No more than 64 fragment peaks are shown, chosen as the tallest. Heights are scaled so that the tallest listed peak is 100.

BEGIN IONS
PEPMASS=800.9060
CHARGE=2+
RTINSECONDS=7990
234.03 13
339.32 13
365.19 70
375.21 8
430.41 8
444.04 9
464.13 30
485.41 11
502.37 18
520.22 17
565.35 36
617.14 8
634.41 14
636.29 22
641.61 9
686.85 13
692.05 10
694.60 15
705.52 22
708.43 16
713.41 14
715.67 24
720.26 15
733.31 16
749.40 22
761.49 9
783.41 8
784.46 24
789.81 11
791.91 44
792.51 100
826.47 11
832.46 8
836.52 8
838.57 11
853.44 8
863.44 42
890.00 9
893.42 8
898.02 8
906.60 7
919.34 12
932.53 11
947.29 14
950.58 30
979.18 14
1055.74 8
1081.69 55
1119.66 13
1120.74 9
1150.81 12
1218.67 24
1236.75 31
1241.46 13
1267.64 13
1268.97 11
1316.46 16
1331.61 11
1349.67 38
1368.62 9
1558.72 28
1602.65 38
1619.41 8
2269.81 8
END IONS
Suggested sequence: LGYSVMSNLATVMSK
Posterior probability: 0.99
Modified residues: none
Error: -1.6 ppm
Explained intensity: 49%
Bond coverage: 10 of 14
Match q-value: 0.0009
Organism: Desulfonema magnum
Residues whose order the peaks leave open: L1-Y3, S4-V5, S14-K15
Ions assigned:
| m/z | ion |
|---|---|
| 234.03 | y2 |
| 365.19 | y3 |
| 464.13 | y4 |
| 565.35 | y5 |
| 636.29 | y6 |
| 749.40 | y7 |
| 375.21 | y7++ |
| 863.44 | y8 |
| 950.58 | y9 |
| 1081.69 | y10 |
| 1267.64 | y12 |
| 634.41 | y12++ |
| 520.22 | b5 |
| 1236.75 | b12 |
| 932.53 | y9-H2O |
| 502.37 | b5-H2O |
| 720.26 | b7-H2O |
| 947.29 | b9-H2O |
| 1119.66 | b11-H2O |
| 1218.67 | b12-H2O |
| 1349.67 | b13-H2O |
| 791.91 | precursor-H2O++ |
| 1120.74 | b11-H2O M+1 |

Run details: Sample species: Desulfonema magnum str. Montpellier. Conditions of this sample: material: cells; medium: 4-hydroxybenzoate; extract: whole-cell lysate, in-solution tryptic digest (shotgun). For digestion, trypsin was used. MS instrument: Bruker Daltonics amaZon series. Fragments were measured at unit resolution, so match them within 0.5 m/z.